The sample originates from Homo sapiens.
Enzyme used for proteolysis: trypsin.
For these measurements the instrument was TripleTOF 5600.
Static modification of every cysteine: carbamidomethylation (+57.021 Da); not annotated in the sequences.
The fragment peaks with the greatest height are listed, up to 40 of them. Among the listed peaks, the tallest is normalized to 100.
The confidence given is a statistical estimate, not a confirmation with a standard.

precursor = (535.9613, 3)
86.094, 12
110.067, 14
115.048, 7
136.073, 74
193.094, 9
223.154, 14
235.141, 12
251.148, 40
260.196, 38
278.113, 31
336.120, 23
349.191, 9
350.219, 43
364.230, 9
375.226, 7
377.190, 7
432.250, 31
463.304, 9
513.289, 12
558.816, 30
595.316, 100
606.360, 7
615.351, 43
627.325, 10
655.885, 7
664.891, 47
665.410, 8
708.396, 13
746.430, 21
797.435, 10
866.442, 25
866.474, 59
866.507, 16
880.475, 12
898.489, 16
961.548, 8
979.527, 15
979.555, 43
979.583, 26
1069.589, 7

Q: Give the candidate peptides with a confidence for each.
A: GGYVLHIGTIYGDLK
Posterior probability: 0.99

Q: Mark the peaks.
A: {"imm(L/I)": 86.094, "y2": 260.196, "b3": 278.113, "internal YGD": 336.120, "a4": 349.191, "internal VLH": 350.219, "y3": 375.226, "b4": 377.190, "y4": 432.250, "internal VLHI": 463.304, "internal YVLH": 513.289, "y10²⁺": 558.816, "y5": 595.316, "y11²⁺": 615.351, "b6": 627.325, "y12-H2O²⁺": 655.885, "y12²⁺": 664.891, "y6": 708.396, "y13²⁺": 746.430, "b8": 797.435, "y8": 866.474, "b9-H2O": 880.475, "b9": 898.489, "y9-H2O": 961.548, "y9": 979.555}